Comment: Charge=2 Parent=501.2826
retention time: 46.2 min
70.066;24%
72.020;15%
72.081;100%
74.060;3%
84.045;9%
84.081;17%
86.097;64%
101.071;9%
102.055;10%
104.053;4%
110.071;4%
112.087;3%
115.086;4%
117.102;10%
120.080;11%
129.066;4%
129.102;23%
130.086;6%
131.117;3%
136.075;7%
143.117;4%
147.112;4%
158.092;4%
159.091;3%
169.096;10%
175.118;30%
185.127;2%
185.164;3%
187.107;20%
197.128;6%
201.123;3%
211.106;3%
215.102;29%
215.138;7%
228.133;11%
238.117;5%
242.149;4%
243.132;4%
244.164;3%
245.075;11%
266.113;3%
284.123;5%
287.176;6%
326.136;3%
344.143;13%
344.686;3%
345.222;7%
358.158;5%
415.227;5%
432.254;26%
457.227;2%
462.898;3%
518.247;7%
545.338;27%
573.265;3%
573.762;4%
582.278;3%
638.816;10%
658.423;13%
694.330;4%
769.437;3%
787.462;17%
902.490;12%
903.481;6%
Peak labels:
* 175.118 = y1
* 345.222 = y3
* 432.254 = y4
* 545.338 = y5
* 658.423 = y6
* 787.462 = y7
* 902.490 = y8
* 215.102 = b2
* 344.143 = b3
* 457.227 = b4
* 158.092 = y1-17
* 415.227 = y4-17
* 326.136 = b3-18
* 187.107 = a2
* 201.123 = internal-IS
* 215.138 = internal-EL-28
* 243.132 = internal-EL
* 245.075 = internal-DE
* 358.158 = internal-DEL
* 72.081 = immonium V
* 84.045 = immonium E-18
* 86.097 = immonium L/I
* 102.055 = immonium E
* 112.087 = immonium R-17
Putative IDs:
* VDELISGIR (confidence 99%)
Elemental formula: C43H76N12O15
Calculated monoisotopic mass: 1000.5553 Da
Precursor error: -4.7 ppm
Bonds covered: 7 of 8
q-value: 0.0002
Protein match: Cation efflux system protein CzcA (czcA, A0A0K2GHG2)
Protein positions: 673-681
Protein's organism: Nitrospira moscoviensis
Residues the ladder does not order: G7-I8

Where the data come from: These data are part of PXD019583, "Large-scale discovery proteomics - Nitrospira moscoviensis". The analysed material came from Nitrospira moscoviensis. Sample details: run type: fraction series; strain: M-1; genome: NZ_CP011801.1; material: cells; medium: NOB mineral salts medium with nitrite; setting: membrane bioreactor, steady state; extract: soluble protein fraction, high pH reversed-phase fractionated; fraction: high pH fraction 3. Protease: trypsin. Instrument = Q Exactive.